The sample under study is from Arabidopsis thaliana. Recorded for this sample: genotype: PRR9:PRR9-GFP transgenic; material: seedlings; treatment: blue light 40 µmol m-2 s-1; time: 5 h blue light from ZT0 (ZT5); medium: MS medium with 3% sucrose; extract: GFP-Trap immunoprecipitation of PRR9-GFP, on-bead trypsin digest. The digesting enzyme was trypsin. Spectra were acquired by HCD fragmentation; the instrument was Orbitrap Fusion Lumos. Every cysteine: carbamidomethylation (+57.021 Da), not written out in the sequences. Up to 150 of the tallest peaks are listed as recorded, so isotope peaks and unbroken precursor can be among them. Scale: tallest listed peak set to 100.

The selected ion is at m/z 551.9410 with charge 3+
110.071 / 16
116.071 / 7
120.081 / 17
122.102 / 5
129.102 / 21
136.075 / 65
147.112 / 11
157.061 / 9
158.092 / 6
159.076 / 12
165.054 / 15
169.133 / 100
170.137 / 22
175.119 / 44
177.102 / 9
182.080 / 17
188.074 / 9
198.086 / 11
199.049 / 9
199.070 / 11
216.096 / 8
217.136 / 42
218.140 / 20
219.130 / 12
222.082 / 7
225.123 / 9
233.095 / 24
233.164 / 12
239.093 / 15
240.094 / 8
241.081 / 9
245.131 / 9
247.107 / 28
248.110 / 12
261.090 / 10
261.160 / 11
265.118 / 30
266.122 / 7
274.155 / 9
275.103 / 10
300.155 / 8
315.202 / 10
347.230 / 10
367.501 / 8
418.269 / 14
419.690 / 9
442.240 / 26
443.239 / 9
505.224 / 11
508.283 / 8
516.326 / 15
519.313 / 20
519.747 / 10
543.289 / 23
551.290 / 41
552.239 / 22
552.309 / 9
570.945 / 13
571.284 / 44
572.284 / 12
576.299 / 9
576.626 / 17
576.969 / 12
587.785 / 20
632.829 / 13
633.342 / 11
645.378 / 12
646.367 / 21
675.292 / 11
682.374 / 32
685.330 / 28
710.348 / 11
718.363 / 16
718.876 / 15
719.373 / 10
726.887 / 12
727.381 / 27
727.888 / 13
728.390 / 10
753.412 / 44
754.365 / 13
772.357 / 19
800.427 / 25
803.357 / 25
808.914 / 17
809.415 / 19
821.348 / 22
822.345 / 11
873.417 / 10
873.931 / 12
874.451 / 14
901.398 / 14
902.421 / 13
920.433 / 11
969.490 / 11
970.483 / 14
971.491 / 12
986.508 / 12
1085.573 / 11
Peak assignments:
129.102  y1-H2O
136.075  immonium Y
147.112  y1
347.230  y3
418.269  y4
442.240  b4
519.313  y5
543.289  a5
571.284  b5
572.284  b5 13C
682.374  y6
685.330  b6
753.412  y7
754.365  b14^2+
772.357  b7
901.398  b8
969.490  y9
First choice: RGEVENSEAYTASLK
Probability: 99%
Lower-ranked matches: n/a
Mods: none
Formula: C69H112N20O27
Mass error: +0.4 ppm
Matched intensity: 25%
Bonds covered: 10 of 14
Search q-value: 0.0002
Neutral mass: 1652.801 Da